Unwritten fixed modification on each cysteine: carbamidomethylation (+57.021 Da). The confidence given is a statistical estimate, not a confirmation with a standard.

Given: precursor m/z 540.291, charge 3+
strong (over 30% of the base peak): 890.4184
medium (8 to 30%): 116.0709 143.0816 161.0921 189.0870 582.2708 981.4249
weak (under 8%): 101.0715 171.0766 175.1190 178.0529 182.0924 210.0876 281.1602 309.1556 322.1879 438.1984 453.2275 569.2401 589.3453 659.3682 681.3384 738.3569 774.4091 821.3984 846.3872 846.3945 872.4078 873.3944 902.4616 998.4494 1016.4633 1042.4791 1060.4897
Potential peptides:
* LRFTAQGADAEQALK - 0.90
Mods: none; Calculated monoisotopic mass: 1617.8475 Da; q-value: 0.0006; Protein: Multiphosphoryl transfer protein (fruB, P69812); Taxon: Escherichia coli; Order taken from the database: L1-A5, G7-A8, A10-K15
Peak labels:
774.4091 → y7
589.3453 → b5
902.4616 → y9
101.0715 → Q immonium
659.3682 → y6

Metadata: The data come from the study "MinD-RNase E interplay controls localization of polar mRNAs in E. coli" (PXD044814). The sample derives from Escherichia coli. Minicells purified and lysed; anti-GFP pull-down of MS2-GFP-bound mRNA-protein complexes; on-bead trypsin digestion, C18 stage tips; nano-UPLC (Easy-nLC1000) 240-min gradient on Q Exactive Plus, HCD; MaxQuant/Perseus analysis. Conditions of this sample: strain: chi1488 (minicell-producing); material: minicells (cell poles); extract: anti-GFP pull-down of MS2-GFP-bound RNA, on-bead tryptic digest. The proteins underwent trypsin digestion. Data were collected on Q Exactive Plus. Multiply charged fragments may be listed at their singly charged m/z, since the data were charge-deconvoluted.